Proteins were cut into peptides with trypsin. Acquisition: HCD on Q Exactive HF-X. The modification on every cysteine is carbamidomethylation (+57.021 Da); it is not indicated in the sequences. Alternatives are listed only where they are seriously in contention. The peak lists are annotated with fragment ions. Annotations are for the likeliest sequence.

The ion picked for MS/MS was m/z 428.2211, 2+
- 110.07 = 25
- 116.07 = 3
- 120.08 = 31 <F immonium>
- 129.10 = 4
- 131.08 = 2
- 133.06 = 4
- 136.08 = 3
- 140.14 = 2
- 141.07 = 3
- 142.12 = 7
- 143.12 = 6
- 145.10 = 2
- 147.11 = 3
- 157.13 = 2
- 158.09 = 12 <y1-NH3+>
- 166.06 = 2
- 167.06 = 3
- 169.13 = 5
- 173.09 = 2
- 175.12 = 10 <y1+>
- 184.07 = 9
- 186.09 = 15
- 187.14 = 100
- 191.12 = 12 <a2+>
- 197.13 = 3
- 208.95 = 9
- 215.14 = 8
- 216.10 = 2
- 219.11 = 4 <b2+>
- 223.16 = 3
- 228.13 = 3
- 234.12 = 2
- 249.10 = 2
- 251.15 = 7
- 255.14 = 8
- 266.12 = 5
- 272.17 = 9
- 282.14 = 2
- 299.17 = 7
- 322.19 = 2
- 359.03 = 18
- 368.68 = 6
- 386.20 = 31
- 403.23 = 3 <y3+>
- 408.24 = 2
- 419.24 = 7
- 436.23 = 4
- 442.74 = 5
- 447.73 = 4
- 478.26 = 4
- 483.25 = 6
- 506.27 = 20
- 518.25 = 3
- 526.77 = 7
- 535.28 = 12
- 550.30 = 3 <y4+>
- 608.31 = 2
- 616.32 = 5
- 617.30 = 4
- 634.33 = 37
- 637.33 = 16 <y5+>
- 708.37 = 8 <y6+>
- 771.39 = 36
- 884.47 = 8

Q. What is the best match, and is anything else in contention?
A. FASFVER [99%]
Likely also present: TINALHQSFPR, charge 3, m/z 428.57; its peaks: 215.14 [b2+] | 272.17 [y2+] | 419.24 [y3+] | 506.27 [y4+] | 634.33 [y5+] | 771.39 [y6+] | 884.47 [y7+]